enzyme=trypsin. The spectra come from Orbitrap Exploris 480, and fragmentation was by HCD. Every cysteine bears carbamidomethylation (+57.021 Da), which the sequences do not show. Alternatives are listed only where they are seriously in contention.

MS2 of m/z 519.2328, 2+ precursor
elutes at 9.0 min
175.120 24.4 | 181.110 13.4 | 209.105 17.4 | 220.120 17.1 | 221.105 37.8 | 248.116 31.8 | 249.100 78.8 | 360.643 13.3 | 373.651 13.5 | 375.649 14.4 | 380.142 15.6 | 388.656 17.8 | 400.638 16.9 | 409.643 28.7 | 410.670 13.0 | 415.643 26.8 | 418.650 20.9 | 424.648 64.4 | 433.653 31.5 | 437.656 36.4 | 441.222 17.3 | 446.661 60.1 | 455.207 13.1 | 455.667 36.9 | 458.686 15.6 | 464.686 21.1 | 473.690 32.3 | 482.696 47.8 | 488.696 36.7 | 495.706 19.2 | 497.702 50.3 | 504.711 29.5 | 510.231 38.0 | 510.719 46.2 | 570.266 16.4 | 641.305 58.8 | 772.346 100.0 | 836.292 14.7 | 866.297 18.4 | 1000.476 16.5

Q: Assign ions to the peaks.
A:
175.12,y1
248.12,b2-H2O
249.10,b2-NH3
380.14,b3-NH3
441.22,y3
455.21,y7++
510.23,parent-H2O++
510.72,parent-NH3++
570.27,y4
641.31,y5
772.35,y6

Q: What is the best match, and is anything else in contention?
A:
1) QHMAEHER, probability 0.99